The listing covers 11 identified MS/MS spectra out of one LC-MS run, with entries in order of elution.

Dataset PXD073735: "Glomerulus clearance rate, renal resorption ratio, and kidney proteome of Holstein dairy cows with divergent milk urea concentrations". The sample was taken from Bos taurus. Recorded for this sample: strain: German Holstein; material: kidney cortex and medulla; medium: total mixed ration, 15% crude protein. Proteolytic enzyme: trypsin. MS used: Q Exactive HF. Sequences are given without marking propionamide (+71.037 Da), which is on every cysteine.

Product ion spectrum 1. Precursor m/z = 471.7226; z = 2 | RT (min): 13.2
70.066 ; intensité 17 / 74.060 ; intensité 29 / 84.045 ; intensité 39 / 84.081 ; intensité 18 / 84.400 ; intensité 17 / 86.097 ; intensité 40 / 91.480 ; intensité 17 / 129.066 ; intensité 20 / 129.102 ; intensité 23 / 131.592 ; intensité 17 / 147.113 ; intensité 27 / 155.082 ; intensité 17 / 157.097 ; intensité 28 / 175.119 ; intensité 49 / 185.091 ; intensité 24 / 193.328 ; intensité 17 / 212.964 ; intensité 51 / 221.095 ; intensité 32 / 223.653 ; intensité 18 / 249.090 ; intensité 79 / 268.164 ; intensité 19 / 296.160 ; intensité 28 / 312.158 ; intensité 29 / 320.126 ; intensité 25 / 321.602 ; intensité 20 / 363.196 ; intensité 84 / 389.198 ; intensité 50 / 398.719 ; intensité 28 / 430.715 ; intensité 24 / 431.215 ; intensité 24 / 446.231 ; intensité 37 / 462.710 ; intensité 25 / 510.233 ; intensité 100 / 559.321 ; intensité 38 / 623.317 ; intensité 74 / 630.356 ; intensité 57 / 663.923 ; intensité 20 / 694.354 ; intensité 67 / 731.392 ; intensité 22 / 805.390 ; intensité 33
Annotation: 175.119 y1 +R | 363.196 y3 +ST | 510.233 y4 +M(+15.99) | 623.317 y5 +L | 694.354 y6 +A | 249.090 b2 +M(+15.99)T | 320.126 b3 +A | 446.231 y4-CH4SO | 559.321 y5-CH4SO | 630.356 y6-CH4SO | 389.198 y7-H2O^2 | 185.091 b2-CH4SO | 221.095 a2 | 74.060 T immonium | 86.097 L/I immonium
Candidate: M(+15.99)TALM(+15.99)STR (prob. 99%)
Chemical formula: C36H67N11O14S2
Precursor neutral mass: 941.431 Da

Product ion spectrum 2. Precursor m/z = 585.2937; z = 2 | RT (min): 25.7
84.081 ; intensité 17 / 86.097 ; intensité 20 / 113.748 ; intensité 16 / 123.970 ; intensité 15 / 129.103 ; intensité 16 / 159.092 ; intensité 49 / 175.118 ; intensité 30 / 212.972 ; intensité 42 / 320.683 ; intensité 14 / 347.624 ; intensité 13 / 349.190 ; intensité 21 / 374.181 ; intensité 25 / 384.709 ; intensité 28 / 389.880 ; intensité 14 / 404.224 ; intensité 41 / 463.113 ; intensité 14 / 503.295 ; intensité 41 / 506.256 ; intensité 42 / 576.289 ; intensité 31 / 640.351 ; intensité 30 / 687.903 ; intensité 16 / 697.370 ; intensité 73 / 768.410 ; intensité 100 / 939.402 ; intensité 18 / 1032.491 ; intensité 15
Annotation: 175.118 y1 +R | 404.224 y4 +AGT | 503.295 y5 +V | 640.351 y6 +H | 320.683 y6^2 | 697.370 y7 +G | 349.190 y7^2 | 768.410 y8 +A | 384.709 y8^2 | 506.256 y10^2 +GW | 576.289 p-H2O^2 | 159.092 W immonium
Candidate: GTGWAGHVAGTR (prob. 99%)
Chemical formula: C50H76N18O15
Precursor neutral mass: 1168.573 Da

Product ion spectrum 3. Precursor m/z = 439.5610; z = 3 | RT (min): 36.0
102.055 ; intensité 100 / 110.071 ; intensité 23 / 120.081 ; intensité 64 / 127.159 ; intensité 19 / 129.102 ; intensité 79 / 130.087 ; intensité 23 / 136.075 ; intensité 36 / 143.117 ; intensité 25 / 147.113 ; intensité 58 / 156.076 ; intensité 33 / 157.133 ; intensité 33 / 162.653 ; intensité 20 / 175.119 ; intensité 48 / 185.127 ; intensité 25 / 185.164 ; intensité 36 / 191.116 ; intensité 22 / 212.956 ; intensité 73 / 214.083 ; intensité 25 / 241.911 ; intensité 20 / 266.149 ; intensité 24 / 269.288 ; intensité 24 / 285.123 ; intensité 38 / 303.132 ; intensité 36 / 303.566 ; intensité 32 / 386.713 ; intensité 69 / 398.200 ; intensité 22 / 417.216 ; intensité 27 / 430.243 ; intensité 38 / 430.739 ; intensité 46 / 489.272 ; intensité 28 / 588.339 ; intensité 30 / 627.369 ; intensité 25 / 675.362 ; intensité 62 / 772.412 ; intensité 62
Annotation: 147.113 y1 +K | 489.272 y4 +ENV | 588.339 y5 +V | 675.362 y6 +S | 772.412 y7 +P | 386.713 y7^2 | 303.132 b4 | 129.102 y1-H2O | 130.087 y1-NH3 | 214.083 b3-H2O | 285.123 b4-H2O | 398.200 b5-H2O | 102.055 E immonium
Candidate: SGSALEPSVENVK (prob. 99%)
Chemical formula: C55H93N15O22
Precursor neutral mass: 1315.661 Da

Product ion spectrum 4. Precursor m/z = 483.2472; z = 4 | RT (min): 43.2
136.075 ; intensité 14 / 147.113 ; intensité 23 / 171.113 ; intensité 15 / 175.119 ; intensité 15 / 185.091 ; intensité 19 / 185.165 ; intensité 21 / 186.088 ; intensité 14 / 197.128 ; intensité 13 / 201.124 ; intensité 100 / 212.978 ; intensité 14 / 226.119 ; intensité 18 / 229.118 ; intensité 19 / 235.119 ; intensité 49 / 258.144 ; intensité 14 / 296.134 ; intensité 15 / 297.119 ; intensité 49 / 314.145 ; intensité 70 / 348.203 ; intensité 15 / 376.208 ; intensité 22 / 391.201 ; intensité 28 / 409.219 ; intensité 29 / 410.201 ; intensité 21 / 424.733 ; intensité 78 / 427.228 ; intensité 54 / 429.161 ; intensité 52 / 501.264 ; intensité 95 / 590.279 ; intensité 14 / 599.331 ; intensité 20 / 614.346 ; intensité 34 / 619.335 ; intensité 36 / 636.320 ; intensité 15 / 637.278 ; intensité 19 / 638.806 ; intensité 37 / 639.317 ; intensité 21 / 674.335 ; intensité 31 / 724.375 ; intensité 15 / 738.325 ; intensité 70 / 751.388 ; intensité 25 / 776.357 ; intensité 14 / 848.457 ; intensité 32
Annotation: 147.113 y1 +K | 501.264 y4 +PQE | 614.346 y5 +L | 376.208 y6^2 +H | 848.457 y7 +P | 424.733 y7^2 | 590.279 y10^2 +SED | 638.806 y11^2 +P | 186.088 b2 +QG | 314.145 b3 +Q | 427.228 b4 +I | 258.144 y2-H2O | 296.134 b3-H2O | 297.119 b3-NH3 | 409.219 b4-H2O | 410.201 b4-NH3 | 185.091 int(PS) | 226.119 int(PQ) | 235.119 int(PH) | 348.203 int(PHL) | 429.161 int(PSED)
Candidate: QGQIINPSEDPHLPQEK (prob. 99%)
Chemical formula: C83H132N24O29
Precursor neutral mass: 1928.960 Da

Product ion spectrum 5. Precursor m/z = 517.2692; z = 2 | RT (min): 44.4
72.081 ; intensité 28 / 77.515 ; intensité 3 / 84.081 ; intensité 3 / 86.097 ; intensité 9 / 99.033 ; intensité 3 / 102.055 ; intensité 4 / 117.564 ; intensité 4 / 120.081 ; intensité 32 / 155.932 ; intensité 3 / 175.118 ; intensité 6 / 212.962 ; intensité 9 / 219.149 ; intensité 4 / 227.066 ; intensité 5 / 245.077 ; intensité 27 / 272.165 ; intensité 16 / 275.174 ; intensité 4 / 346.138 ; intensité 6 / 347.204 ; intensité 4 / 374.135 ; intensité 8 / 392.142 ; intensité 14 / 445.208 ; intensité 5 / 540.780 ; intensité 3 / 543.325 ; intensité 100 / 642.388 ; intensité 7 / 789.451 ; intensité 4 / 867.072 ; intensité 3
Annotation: 175.118 y1 +R | 347.204 y3 +TA | 543.325 y5 +PV | 272.165 y5^2 | 642.388 y6 +V | 789.451 y7 +F | 245.077 b2 +ED | 392.142 b3 +F | 227.066 b2-H2O | 374.135 b3-H2O | 102.055 a1 | 72.081 V immonium | 120.081 F immonium
Candidate: EDFVPVTAR (prob. 99%)
Chemical formula: C46H72N12O15
Precursor neutral mass: 1032.524 Da

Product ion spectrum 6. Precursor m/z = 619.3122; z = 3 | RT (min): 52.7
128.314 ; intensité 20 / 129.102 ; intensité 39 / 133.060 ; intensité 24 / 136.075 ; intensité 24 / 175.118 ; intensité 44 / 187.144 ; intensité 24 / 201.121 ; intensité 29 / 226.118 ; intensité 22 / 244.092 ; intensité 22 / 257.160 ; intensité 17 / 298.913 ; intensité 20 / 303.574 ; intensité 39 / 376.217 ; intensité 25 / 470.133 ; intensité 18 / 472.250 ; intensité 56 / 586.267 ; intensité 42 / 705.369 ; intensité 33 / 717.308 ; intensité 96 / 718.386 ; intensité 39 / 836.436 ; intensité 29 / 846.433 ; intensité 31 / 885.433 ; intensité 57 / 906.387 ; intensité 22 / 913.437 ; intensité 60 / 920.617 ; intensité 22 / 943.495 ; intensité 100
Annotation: 175.118 y1 +R | 718.386 y6 | 846.433 y7 +Q | 943.495 y8 +P | 472.250 y8^2 | 586.267 b4 | 717.308 b5 +M | 913.437 b7 +PV | 885.433 a7 | 201.121 int(SL) | 226.118 int(PQ) | 244.092 int(EN)
Candidate: RWENMPVPQSLQTNR (prob. 90%)
Chemical formula: C79H126N26O24S
Precursor neutral mass: 1854.915 Da

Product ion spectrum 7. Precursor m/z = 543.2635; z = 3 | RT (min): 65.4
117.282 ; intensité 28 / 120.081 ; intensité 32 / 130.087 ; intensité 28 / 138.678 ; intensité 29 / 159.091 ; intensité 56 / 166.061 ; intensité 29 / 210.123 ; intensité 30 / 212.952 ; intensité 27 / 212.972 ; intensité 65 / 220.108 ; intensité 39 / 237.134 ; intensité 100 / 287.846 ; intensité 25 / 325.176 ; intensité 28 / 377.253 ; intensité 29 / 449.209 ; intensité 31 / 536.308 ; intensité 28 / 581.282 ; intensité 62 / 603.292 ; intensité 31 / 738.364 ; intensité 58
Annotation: 536.308 y4 | 738.364 y6 +DS | 237.134 b2 +VH | 449.209 b4 +PD | 603.292 b6 +PG | 130.087 y1-NH3 | 581.282 y10-H2O^2 | 120.081 F immonium | 159.091 W immonium
Candidate: VHPDPGTWDSFLEK (prob. 90%)
Chemical formula: C75H106N18O23
Precursor neutral mass: 1626.769 Da

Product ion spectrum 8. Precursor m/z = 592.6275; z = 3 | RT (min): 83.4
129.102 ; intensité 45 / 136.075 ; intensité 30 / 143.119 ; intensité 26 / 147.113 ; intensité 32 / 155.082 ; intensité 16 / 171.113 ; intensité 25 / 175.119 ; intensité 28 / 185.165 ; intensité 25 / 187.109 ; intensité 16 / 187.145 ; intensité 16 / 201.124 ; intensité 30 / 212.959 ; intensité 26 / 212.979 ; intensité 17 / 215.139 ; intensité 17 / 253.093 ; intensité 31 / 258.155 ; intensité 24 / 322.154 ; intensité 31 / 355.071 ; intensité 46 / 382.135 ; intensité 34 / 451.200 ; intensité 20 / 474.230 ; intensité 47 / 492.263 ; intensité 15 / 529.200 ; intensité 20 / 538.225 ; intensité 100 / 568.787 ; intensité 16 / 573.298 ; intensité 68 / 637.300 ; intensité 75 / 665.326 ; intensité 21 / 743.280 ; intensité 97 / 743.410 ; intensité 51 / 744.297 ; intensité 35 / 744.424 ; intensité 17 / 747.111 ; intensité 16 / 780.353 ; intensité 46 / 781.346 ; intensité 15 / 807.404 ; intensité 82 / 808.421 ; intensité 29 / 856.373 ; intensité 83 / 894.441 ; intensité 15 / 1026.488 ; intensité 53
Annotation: 175.119 y1 +R | 322.154 y2 +M(+15.99) | 451.200 y3 +E | 538.225 y4 +S | 637.300 y5 +V | 807.404 y7 +GL | 253.093 b2 +DH | 382.135 b3 +E | 529.200 b4 +F | 856.373 b7 +VDI | 1026.488 b9 +LG | 258.155 y2-CH4SO | 474.230 y4-CH4SO | 573.298 y5-CH4SO
Candidate: DHEFVDILGLVSEM(+15.99)R (prob. 99%)
Chemical formula: C77H122N20O26S
Precursor neutral mass: 1774.861 Da

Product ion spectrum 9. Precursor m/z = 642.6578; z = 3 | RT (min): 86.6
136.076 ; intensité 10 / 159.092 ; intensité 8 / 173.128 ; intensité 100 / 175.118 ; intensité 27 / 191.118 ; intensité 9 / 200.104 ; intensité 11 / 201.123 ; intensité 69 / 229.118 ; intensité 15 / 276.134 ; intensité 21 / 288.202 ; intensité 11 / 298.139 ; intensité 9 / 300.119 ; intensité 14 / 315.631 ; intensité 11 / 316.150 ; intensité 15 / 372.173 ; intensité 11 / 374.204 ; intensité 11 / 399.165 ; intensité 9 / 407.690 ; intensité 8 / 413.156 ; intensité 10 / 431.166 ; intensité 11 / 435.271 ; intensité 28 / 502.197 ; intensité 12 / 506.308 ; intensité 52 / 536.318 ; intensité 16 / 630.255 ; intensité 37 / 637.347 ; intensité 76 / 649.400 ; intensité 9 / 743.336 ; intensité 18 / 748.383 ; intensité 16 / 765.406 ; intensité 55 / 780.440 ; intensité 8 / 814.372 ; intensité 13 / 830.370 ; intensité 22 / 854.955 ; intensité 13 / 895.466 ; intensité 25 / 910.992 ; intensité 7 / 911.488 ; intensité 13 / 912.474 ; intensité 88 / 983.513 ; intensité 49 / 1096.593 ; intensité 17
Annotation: 175.118 y1 +R | 288.202 y2 +L | 435.271 y3 +F | 506.308 y4 +A | 637.347 y5 +M | 765.406 y6 +Q | 912.474 y7 +F | 983.513 y8 +A | 1096.593 y9 +L | 201.123 b2 +LS | 830.370 b8 | 748.383 y6-NH3 | 173.128 a2 | 200.104 int(AQ) | 276.134 int(FQ) | 300.119 int(SPD) | 502.197 int(PDSMA) | 630.255 int(PDSMAQ)
Candidate: LSPDSMAQLAFQMAFLR (prob. 98%)
Chemical formula: C86H136N22O24S2
Precursor neutral mass: 1924.952 Da
Apparently also in the isolation window: VWDEGYPWDMLFITR, charge 3, m/z 643.30; its peaks: 536.318 y4 | 649.400 y5 | 780.440 y6 | 895.466 y7

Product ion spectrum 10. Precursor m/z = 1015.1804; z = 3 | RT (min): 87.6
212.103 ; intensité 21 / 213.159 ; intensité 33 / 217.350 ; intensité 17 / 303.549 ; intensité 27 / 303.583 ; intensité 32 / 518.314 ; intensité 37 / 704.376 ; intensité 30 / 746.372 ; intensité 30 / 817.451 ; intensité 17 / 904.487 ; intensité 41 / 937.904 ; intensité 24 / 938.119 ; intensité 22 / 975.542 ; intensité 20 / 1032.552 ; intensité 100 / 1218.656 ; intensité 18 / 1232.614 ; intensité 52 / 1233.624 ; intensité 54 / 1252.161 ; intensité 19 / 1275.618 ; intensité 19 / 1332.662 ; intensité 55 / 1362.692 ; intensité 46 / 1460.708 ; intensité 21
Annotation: 518.314 y4 | 704.376 y6 +AD | 817.451 y7 +L | 904.487 y8 +S | 975.542 y9 +A | 1032.552 y10 +G | 1332.662 y13 +GGW | 1460.708 y14 +Q | 213.159 b2 +VL
Candidate: VLLFGDSITQFSFQQGGWGASLADMLVR (prob. 90%)
Chemical formula: C139H211N35O40S
Precursor neutral mass: 3042.519 Da

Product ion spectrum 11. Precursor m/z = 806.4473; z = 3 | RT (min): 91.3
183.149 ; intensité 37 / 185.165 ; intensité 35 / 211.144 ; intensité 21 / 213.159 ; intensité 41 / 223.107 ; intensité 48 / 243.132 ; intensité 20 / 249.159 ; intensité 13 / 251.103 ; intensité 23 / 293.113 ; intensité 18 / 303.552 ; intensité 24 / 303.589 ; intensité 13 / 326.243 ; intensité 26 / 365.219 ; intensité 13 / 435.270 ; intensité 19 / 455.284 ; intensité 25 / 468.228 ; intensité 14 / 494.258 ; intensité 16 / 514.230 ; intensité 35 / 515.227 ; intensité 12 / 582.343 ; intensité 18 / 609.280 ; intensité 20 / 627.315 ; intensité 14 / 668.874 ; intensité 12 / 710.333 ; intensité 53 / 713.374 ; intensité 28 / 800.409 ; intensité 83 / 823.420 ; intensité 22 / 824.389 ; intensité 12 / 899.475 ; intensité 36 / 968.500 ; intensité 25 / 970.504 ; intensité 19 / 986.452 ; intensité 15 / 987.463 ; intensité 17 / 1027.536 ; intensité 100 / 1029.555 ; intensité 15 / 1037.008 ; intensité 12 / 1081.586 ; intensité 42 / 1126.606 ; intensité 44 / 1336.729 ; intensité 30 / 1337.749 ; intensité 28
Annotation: 435.270 y3 +FIR | 582.343 y4 +F | 713.374 y5 +M | 800.409 y6 +S | 899.475 y7 +V | 970.504 y8 +A | 1027.536 y9 +G | 1126.606 y10 +V | 1336.729 y12 +PI | 668.874 y12^2 | 213.159 b2 +VI | 326.243 b3 +L | 455.284 b4 +E | 968.500 b9 | 1081.586 b10 +L | 185.165 a2 | 183.149 int(PL-CO) | 211.144 int(PL) | 243.132 int(LE) | 514.230 int(PLMGD) | 627.315 int(PLMGDL)
Candidate: VILEPLMGDLPIVGAVSMFFIR (prob. 99%)
Chemical formula: C114H185N25O28S2
Precursor neutral mass: 2416.320 Da